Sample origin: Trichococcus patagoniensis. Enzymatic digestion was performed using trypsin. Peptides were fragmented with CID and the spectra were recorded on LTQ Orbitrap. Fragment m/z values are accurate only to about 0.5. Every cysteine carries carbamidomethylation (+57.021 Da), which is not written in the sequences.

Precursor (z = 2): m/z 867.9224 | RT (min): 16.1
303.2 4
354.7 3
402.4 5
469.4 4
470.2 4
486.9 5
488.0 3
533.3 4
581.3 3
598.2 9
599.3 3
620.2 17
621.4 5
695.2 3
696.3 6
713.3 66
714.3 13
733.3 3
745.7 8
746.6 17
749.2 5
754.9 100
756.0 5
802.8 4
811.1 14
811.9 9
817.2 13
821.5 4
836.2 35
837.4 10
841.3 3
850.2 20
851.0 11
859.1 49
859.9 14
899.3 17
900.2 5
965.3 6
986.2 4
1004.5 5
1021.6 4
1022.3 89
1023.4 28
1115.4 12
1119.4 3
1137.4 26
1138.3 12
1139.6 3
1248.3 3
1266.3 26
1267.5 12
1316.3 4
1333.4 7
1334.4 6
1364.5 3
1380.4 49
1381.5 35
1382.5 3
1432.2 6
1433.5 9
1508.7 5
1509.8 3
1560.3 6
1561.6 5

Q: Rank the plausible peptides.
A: LLKNEDGESESMVQR
How sure: 99%
Alternative assignments: none close

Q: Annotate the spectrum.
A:
- 303.2: y2
- 533.3: y4
- 581.3: b5-NH3
- 598.2: b5
- 599.3: b5 M+1
- 620.2: y5
- 695.2: b6-H2O
- 696.3: b6-NH3
- 713.3: b6
- 714.3: b6 M+1
- 745.7: y13-H2O++
- 749.2: y6
- 754.9: y13++
- 811.1: y14++
- 836.2: y7
- 837.4: y7 M+1
- 859.1: precursor-H2O++
- 899.3: b8
- 900.2: b8 M+1
- 965.3: y8
- 1022.3: y9
- 1023.4: y9 M+1
- 1115.4: b10
- 1119.4: y10-H2O
- 1137.4: y10
- 1138.3: y10 M+1
- 1248.3: y11-H2O
- 1266.3: y11
- 1267.5: y11 M+1
- 1316.3: b12-NH3
- 1333.4: b12
- 1334.4: b12 M+1
- 1380.4: y12
- 1381.5: y12 M+1